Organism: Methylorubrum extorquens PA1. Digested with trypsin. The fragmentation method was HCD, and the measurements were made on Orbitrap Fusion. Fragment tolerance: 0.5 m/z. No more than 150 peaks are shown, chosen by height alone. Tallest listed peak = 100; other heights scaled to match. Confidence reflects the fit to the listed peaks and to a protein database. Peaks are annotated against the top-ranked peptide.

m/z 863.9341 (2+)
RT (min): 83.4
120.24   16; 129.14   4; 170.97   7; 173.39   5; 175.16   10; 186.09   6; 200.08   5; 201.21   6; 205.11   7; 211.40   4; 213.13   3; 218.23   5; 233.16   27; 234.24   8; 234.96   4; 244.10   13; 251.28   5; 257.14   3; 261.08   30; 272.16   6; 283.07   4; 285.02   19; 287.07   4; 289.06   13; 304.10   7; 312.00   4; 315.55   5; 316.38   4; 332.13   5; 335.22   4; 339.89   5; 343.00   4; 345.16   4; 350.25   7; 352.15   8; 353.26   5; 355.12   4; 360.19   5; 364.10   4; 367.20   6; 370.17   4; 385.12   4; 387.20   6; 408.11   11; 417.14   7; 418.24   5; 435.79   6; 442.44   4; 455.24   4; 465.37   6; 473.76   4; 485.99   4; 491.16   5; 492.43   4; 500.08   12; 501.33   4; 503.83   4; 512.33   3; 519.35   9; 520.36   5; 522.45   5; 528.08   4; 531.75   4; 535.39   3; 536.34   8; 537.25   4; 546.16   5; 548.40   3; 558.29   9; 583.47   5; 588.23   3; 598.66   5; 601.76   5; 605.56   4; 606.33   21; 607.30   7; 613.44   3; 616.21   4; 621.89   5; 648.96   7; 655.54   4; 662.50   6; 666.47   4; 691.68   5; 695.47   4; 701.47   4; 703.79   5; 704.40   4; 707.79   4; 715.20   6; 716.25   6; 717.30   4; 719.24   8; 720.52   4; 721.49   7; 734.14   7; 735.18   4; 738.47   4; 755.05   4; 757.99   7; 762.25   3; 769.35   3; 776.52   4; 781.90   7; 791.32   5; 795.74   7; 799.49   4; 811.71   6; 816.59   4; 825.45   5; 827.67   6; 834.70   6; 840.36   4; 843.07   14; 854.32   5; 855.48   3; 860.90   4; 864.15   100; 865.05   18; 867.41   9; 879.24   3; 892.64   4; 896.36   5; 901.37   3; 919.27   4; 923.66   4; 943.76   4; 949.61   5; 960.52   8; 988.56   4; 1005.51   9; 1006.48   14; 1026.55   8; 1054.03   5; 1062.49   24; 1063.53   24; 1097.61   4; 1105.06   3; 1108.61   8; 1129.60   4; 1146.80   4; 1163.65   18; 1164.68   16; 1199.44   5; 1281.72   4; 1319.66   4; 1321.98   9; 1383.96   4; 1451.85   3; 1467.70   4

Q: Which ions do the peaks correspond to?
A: {"175.16": "y1", "289.06": "y2", "519.35": "y4", "606.33": "y5", "721.49": "y6", "1005.51": "y9", "1062.49": "y10", "1163.65": "y11", "1319.66": "y13", "261.08": "b2", "408.11": "b3", "465.37": "b4", "1006.48": "b10", "233.16": "a2", "536.34": "a5", "120.24": "imm(F)", "607.30": "y5 iso1", "1164.68": "y11 iso1"}

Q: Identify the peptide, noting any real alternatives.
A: LFFGVTGGNLDSMVNR
Match confidence: 99%

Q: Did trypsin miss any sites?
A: Count: 0.

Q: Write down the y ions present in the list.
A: y1, y2, y4, y5, y6, y9, y10, y11 and y13.

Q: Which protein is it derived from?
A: Radical SAM core domain-containing protein (TK0001_0689, A0A2N9AIY5), residues 117 to 132; the same sequence is also encoded elsewhere (other genes: 2).

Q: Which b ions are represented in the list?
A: b2, b3, b4 and b10.